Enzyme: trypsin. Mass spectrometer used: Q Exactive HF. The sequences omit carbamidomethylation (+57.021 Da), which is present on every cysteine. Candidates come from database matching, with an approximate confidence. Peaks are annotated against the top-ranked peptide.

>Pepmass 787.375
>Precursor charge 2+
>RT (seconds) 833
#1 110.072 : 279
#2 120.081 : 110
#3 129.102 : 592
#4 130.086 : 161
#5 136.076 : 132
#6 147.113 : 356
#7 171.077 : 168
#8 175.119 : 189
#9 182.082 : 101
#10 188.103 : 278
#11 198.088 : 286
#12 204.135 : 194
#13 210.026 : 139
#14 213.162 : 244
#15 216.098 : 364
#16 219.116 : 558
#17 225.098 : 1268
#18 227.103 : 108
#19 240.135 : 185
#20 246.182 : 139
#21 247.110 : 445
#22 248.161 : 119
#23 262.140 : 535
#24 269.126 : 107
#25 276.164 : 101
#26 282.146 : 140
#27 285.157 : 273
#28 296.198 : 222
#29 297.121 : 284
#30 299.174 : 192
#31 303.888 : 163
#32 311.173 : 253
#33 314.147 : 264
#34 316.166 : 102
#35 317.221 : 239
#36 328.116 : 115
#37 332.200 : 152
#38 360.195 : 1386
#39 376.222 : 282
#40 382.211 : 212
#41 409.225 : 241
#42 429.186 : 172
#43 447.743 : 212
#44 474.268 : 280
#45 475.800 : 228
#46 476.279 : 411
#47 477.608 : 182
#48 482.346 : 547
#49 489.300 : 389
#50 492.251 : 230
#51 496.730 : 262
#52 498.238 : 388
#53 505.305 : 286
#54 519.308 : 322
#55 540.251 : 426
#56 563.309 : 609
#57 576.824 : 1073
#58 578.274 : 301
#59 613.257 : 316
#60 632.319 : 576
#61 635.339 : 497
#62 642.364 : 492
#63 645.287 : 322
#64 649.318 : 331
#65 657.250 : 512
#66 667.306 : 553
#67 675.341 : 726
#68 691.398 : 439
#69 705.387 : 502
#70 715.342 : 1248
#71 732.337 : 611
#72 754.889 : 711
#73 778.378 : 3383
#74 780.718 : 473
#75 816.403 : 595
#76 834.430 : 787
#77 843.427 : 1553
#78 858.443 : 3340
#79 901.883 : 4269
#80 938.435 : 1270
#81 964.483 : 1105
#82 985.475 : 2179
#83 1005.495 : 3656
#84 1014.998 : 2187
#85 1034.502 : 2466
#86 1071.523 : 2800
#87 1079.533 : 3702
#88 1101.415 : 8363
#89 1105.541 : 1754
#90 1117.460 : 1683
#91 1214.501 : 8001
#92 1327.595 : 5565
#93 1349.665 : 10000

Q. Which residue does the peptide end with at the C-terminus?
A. Lysine, K.

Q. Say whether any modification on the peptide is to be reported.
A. The answer is no.

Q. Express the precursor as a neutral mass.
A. 1572.735 Da [(m/z − 1.00728) × 2].

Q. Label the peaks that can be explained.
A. 147.113 [y1], 246.182 [y2], 489.300 [y5], 705.387 [y7], 834.430 [y8], 1034.502 [y10], 1105.541 [y11], 1349.665 [y13], 675.341 [y13++], 225.098 [b2], 540.251 [b5], 129.102 [y1-H2O], 130.086 [y1-NH3], 816.403 [y8-H2O], 778.378 [precursor-H2O++], 316.166 [int PFA], 645.287 [int PFAAEE], 110.072 [imm(H)], 120.081 [imm(F)]

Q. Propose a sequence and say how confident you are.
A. {"HSPFAAEESEGSVVK": 0.99}

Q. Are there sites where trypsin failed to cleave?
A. No.

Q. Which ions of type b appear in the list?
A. b2 and b5.